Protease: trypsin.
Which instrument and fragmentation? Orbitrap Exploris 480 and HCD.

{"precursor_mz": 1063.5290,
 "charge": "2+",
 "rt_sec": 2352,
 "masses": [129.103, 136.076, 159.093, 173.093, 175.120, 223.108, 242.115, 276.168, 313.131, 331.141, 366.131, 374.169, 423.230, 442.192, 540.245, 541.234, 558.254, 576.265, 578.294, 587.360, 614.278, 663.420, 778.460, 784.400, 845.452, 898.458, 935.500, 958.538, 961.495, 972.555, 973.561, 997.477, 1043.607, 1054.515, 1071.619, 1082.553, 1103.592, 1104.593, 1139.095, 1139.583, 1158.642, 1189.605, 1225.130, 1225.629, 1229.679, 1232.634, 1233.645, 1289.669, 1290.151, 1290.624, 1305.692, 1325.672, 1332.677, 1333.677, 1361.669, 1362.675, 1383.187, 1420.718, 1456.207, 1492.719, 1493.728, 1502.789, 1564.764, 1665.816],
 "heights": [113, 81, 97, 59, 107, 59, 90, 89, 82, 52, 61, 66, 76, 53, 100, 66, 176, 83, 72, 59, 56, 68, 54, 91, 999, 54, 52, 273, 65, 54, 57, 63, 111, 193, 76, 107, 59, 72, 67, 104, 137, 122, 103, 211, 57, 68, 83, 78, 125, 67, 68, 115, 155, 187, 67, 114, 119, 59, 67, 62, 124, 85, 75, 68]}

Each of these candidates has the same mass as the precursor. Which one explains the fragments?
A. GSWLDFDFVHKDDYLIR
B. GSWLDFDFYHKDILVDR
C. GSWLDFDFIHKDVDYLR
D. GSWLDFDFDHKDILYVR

Answer D: GSWLDFDFDHKDILYVR. b and y ion matches: 7 for A, 7 for B, 7 for C and 10 for D.

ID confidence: firm, 99%
Labelled peaks:
imm(Y) 136.076
imm(W) 159.093
y1 175.120
b3-18 313.131
b3 331.141
b5-18 541.234
y5 663.420
y6 778.460
y12^2+ 784.400
y14^2+ 898.458
y8 1043.607
parent-18^2+ 1054.515
y9 1158.642
y10 1305.692
y11 1420.718
y13-17 1665.816
Probably co-isolated: TGETATAMEEMNATVLEVAR (2+, m/z 1062.51): y9 972.555, y10 1103.592, y11 1232.634, y12 1361.669, y13 1492.719